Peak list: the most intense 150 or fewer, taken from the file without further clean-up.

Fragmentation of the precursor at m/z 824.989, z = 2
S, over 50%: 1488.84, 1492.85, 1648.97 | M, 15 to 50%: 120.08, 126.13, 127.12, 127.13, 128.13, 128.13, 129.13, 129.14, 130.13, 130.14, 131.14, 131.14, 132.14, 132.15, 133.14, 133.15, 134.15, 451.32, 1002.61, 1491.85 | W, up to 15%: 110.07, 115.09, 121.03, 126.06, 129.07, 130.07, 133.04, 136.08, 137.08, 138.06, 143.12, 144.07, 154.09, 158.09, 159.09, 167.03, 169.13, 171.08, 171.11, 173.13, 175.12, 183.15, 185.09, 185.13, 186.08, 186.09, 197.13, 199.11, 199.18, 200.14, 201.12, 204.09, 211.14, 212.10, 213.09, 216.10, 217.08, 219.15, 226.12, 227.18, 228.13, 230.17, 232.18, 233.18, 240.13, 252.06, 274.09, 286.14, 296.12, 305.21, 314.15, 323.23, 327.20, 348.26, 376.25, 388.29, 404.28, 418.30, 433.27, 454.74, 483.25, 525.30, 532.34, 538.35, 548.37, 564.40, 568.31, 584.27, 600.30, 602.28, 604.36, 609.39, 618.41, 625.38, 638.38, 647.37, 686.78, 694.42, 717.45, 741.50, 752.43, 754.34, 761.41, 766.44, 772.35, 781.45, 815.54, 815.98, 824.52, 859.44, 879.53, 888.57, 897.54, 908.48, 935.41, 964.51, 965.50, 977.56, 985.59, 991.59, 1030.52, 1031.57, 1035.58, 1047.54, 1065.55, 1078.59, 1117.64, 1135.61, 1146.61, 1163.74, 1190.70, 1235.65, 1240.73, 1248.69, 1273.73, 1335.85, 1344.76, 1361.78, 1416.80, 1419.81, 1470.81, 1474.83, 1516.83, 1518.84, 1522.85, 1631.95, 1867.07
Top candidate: (+304.21)-AGVDNFGLGLLLR
ID confidence: 99%
Could also be: none
PTMs: a TMTpro tag on the N-terminus
Molecular formula: C69[13C]7H126N18[15N]2O20
Calculated mass: 1647.9633 Da
Backbone bonds with an ion: 12 of 12
Taxon: Rattus norvegicus
Neutral mass: 1647.963 Da
Matched peaks:
mz,ion
120.08,imm F
126.13,tag reporter
127.12,tag reporter
127.13,tag reporter
128.13,tag reporter
128.13,tag reporter
129.13,tag reporter
129.14,tag reporter
130.13,tag reporter
130.14,tag reporter
131.14,tag reporter
131.14,tag reporter
132.14,tag reporter
132.15,tag reporter
133.14,tag reporter
133.15,tag reporter
134.15,tag reporter
158.09,y1-NH3
175.12,y1
305.21,tag ion
348.26,a1
376.25,b1
433.27,b2
532.34,b3
647.37,b4
741.50,y7
761.41,b5
815.98,precursor-H2O²⁺
888.57,y8
908.48,b6
965.50,b7
985.59,y9-NH3
1002.61,y9
1078.59,b8
1117.64,y10
1135.61,b9
1248.69,b10
1273.73,y12
1361.78,b11
1648.97,precursor

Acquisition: organism=Rattus norvegicus. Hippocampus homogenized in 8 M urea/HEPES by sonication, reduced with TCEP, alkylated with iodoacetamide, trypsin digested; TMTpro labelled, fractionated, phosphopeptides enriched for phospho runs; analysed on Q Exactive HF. The sample was digested using trypsin. The instrument was Q Exactive HF.